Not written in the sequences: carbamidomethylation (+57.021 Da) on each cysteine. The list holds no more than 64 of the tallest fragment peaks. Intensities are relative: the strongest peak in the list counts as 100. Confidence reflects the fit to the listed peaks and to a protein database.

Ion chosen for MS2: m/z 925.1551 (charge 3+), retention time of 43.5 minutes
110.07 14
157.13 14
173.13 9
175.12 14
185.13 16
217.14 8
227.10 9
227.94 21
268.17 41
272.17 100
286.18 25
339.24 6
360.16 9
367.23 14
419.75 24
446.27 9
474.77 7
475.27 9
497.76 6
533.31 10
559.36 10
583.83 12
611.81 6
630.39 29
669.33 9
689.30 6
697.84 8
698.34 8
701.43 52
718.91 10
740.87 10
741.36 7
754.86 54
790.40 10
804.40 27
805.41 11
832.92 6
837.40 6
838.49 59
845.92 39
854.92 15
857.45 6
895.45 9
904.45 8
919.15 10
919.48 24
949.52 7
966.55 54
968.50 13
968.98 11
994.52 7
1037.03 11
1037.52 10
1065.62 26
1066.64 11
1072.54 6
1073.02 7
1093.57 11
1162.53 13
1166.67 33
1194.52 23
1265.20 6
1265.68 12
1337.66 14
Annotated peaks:
- 175.12: y1
- 446.27: y4
- 559.36: y5
- 630.39: y6
- 701.43: y7
- 838.49: y8
- 419.75: y8++
- 966.55: y9
- 1065.62: y10
- 533.31: y10++
- 1166.67: y11
- 583.83: y11++
- 718.91: y14++
- 360.16: b3
- 857.45: b7
- 994.52: b8
- 497.76: b8++
- 1093.57: b9
- 611.81: b10++
- 1337.66: b11
- 669.33: b11++
- 697.84: b12++
- 754.86: b13++
- 804.40: b14++
- 854.92: b15++
- 904.45: b16++
- 1072.54: b19++
- 949.52: y9-NH3
- 474.77: y9-H2O++
- 475.27: y9-NH3++
- 845.92: b15-H2O++
- 895.45: b16-H2O++
- 217.14: a2
- 919.15: precursor-H2O+++
- 919.48: precursor-NH3+++
- 157.13: int. AL-CO
- 185.13: int. AL
- 110.07: Imm-H
Sequence: LMDLLDRHVEDGNVTVQHAALSALR - almost certain
Modifications: none
Error: +3.4 ppm
Matched intensity: 63%

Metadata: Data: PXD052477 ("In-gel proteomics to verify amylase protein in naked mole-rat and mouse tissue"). The study covers Mus musculus and Heterocephalus glaber. Tissue homogenized in RIPA, SDS-PAGE, gel bands (22-65 kDa) excised, reduced, alkylated, trypsin digested, StageTip cleanup; nanoLC C18 on Orbitrap Exploris 480 with FAIMS (-40/-60 V), DDA top 12. Sample details: extract: in-gel tryptic digest. Peptides were produced with trypsin as the protease. Acquisition: HCD on Orbitrap Exploris 480.